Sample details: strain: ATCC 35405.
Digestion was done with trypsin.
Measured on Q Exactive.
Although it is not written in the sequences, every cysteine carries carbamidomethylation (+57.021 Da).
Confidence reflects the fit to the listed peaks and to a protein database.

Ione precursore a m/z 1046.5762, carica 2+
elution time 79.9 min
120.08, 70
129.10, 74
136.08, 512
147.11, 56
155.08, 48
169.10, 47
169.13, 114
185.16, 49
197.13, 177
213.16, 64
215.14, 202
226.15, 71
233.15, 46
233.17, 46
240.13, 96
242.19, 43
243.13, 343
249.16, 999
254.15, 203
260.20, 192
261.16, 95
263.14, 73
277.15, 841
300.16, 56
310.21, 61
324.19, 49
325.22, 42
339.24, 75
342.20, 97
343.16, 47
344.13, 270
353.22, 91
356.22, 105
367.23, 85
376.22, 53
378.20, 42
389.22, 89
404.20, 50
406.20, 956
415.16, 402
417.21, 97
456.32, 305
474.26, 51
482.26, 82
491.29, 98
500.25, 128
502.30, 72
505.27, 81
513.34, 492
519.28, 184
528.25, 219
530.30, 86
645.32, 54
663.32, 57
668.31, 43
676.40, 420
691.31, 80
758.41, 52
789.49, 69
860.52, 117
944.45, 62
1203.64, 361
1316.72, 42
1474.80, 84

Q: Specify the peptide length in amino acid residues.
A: Length: 19 residues.

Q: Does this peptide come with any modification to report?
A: No, none to report.

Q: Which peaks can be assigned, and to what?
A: {"y1-18": 129.10, "Imm-Y": 136.08, "y1": 147.11, "int(GP)": 155.08, "int(PV-28)": 169.13, "int(IV-28)": 185.16, "int(PV)": 197.13, "int(IV)": 213.16, "int(TI)": 215.14, "y2-18": 242.19, "int(IE)": 243.13, "a2": 249.16, "int(GPV)": 254.15, "y2": 260.20, "b2": 277.15, "int(DAI)": 300.16, "int(PVL)": 310.21, "int(EIV-18)": 324.19, "int(EIV)": 342.20, "int(PMD)": 344.13, "int(IEI)": 356.22, "int(GPVL)": 367.23, "a3": 378.20, "b3": 406.20, "int(PMDA)": 415.16, "int(YGPV)": 417.21, "y4": 456.32, "a4": 491.29, "y5": 513.34, "b4": 519.28, "int(PMDAI)": 528.25, "y6": 676.40, "int(PMDAIY)": 691.31, "b7-18": 758.41, "y7": 789.49, "y8": 860.52, "y11": 1203.64, "y12": 1316.72, "y14": 1474.80}

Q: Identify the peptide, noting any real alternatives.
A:
1) YIEIVGTIPMDAIYGPVLK [99%]

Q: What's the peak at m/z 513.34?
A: Identity of m/z 513.34: y5 - the last 5 residues (GPVLK), charge 1+.